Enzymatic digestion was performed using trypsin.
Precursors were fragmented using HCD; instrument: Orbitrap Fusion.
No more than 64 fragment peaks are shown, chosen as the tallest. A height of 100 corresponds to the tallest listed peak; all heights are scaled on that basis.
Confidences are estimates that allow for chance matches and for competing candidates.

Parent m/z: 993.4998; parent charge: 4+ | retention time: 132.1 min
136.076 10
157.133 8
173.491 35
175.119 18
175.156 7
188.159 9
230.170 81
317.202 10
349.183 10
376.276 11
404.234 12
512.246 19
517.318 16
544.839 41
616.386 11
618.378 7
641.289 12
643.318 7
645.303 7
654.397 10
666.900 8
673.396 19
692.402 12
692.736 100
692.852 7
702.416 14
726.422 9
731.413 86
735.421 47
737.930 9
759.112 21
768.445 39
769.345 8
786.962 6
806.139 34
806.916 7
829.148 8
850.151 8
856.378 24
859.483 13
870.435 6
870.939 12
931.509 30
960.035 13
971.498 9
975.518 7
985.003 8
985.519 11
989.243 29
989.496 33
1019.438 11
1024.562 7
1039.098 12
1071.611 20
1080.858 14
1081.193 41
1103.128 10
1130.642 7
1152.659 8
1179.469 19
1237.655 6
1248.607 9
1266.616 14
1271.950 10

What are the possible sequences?
[+229.1629]-SSLVDK[+229.1629]PFAAK[+229.1629]EDQVLC[+57.0215]TDC[+57.0215]YSQEYSSR, 99%

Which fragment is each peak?
136.076 imm Y
175.119 y1
230.170 cleaved tag
317.202 b1
349.183 y3
404.234 b2
512.246 y4
517.318 b3
544.839 b6^2+
616.386 b4
641.289 y5
654.397 b12^3+
666.900 b8^2+
692.736 b13^3+
702.416 b9^2+
731.413 b5
735.421 b14^3+
737.930 b10^2+
768.445 b15^3+
769.345 y6
806.139 b16^3+
856.378 y7
859.483 b17^3+
931.509 b19^3+
989.243 prec-NH3^4+
989.496 prec-NH3^4+ iso1
1019.438 y8
1080.858 y23^3+
1081.193 y23^3+ iso1
1179.469 y9

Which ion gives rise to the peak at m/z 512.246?
m/z: 512.246 | Ion: y4 | Description: the last 4 residues (YSSR), charge 1+

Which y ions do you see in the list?
y1, y3, y4, y5, y6, y7, y8, y9 and y23.